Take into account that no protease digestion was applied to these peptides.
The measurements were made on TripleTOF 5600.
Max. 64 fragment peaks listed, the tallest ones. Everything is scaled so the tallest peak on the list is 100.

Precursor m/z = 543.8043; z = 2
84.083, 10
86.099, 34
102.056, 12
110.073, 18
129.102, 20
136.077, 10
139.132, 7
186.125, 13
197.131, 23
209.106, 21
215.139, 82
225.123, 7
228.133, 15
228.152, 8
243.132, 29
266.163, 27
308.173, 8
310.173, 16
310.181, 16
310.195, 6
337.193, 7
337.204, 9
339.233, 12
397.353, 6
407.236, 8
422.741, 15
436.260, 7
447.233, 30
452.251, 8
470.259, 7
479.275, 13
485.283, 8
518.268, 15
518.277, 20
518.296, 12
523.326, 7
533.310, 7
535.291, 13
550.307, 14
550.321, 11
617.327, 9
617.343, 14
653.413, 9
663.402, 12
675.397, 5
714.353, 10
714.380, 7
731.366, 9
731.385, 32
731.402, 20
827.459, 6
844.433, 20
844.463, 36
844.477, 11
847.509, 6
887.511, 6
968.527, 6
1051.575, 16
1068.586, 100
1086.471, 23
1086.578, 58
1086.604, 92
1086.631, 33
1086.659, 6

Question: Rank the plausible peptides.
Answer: ELLNVAHKY
Confidence in the match: 99%

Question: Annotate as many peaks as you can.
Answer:
215.139: a2
844.463: y7
86.099: immonium L/I
731.385: y6
447.233: y3
243.132: b2
110.073: immonium H
310.173: y2
518.268: y4
422.741: y7(2+)
617.343: y5
479.275: y8(2+)
535.291: prec-NH3(2+)
102.056: a1
714.353: y6-NH3
136.077: immonium Y
452.251: b4-H2O
308.173: int VAH
225.123: b2-H2O
470.259: b4
887.511: b8-H2O

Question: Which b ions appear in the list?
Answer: b2 and b4.

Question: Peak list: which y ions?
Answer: y2, y3, y4, y5, y6, y7 and y8.

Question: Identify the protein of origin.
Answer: Kelch-like protein 4 (KLHL4, Q9C0H6), residues 298 to 306.